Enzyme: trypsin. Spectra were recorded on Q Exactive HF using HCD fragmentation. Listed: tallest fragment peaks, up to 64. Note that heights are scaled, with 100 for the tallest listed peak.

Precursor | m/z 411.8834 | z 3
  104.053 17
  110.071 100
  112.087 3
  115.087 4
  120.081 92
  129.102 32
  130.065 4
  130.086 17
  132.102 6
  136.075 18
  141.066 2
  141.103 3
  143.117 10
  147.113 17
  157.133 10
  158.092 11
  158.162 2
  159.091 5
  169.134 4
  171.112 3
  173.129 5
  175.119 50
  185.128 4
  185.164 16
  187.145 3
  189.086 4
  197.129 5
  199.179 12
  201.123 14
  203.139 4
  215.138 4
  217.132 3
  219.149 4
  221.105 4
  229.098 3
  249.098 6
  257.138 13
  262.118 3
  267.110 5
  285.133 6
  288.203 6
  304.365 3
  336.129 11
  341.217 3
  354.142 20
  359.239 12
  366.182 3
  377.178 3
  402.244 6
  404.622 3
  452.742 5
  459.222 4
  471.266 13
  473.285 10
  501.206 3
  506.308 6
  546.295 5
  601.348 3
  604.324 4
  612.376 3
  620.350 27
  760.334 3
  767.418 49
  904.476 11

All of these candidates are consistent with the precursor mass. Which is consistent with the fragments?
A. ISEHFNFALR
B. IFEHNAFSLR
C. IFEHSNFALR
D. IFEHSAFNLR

Option A.

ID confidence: 0.99
Peak assignments:
175.119  y1
288.203  y2
359.239  y3
506.308  y4
620.350  y5
767.418  y6
904.476  y7
452.742  y7(2+)
201.123  b2
158.092  y1-NH3
173.129  a2
157.133  internal-AL-CO
185.128  internal-AL
249.098  internal-EH-H2O
257.138  internal-HF-CO
262.118  internal-FN
267.110  internal-EH
285.133  internal-HF
336.129  internal-SEH-H2O
354.142  internal-SEH
501.206  internal-SEHF
110.071  immonium H
112.087  immonium R-NH3
120.081  immonium F